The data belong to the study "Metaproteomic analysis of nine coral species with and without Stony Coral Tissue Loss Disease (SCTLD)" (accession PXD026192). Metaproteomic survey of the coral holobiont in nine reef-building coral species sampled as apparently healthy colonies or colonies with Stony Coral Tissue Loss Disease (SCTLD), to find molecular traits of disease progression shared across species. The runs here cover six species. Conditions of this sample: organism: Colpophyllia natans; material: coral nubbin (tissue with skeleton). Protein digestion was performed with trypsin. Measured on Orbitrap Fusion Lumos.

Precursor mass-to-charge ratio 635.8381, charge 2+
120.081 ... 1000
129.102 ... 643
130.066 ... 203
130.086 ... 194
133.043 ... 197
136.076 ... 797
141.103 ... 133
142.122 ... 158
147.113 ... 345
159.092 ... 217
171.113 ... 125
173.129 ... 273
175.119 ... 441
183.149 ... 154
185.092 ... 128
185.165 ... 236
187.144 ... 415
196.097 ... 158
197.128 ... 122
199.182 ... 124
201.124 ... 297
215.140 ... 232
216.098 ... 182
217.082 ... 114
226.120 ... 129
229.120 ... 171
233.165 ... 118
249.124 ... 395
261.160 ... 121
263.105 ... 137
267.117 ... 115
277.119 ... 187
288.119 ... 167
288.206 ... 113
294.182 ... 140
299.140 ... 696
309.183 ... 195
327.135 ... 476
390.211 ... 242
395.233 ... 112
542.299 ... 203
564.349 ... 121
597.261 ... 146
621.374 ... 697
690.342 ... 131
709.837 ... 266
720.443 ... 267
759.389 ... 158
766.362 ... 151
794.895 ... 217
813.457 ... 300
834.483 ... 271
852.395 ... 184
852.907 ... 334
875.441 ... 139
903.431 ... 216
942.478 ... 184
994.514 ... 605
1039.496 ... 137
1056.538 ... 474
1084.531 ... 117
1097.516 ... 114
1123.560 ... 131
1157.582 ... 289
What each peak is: 147.113 [y1+ +K] | 294.182 [y2+ +F] | 395.233 [y3+ +T] | 542.299 [y4+ +F] | 813.457 [y7+ +GTL] | 1056.538 [y9+ +NE] | 1157.582 [y10+ +T] | 215.140 [b2+ +IT] | 129.102 [y1-H2O+] | 130.086 [y1-NH3+] | 197.128 [b2-H2O+] | 187.144 [a2+] | 288.119 [internal-EGT] | 120.081 [imm(F)]
Assignment: ITNEGTLFTFK [confident]
Modifications: none; Theoretical neutral mass: 1269.6605 Da; Share of listed intensity explained: 29%; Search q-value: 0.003; Order not shown by the fragments: N3-E4, G5-L7